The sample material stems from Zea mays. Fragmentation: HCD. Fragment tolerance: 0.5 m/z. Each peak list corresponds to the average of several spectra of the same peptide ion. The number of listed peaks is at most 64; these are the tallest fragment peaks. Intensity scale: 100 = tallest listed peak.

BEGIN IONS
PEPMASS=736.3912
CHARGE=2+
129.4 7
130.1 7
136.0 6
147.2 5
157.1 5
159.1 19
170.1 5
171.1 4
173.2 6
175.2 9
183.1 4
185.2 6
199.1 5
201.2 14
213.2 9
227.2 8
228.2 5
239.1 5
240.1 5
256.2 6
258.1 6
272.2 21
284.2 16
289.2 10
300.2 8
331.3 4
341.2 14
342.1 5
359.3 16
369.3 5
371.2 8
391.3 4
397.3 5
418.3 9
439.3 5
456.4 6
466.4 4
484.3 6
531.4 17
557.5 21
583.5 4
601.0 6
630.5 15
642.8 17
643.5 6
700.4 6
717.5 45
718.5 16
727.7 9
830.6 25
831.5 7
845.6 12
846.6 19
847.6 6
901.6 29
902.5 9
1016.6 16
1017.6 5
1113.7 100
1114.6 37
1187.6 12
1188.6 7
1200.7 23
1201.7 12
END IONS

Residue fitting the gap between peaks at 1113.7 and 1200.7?
Difference 87.0, in line with serine (S) (residue mass 87.0).

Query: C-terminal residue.
Arginine, symbol R.

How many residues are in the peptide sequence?
14 residues.

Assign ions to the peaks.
{"y_1 +R": 175.2, "y_2 +N": 289.2, "y_3 +E": 418.3, "y_4 +I": 531.4, "y_5 +V": 630.5, "y_6 +S": 717.5, "y_7 +L": 830.6, "y_8 +A": 901.6, "y_9 +D": 1016.6, "y_10 +P": 1113.7, "y_10²⁺": 557.5, "y_11 +S": 1200.7, "y_11²⁺": 601.0, "b_2 +TG": 159.1, "b_3 +L": 272.2, "b_4 +S": 359.3, "b_5 +P": 456.4, "y_1-H2O": 157.1, "y_6-NH3": 700.4, "b_4-H2O": 341.2, "b_5-NH3": 439.3, "a_4": 331.3, "precursor-H2O²⁺": 727.7, "y_6 isotope": 718.5, "y_7 isotope": 831.5, "y_8 isotope": 902.5, "y_9 isotope": 1017.6, "y_10 isotope": 1114.6, "y_11 isotope": 1201.7}

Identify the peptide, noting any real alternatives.
TGLSPDALSVIENR
How sure: very high, 99%
Not ruled out: n/a

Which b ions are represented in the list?
b2, b3, b4 and b5.

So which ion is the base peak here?
mz=1113.7; ion=y_10; description=the last 10 residues (PDALSVIENR), charge 1+

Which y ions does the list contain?
y1, y2, y3, y4, y5, y6, y7, y8, y9, y10 and y11.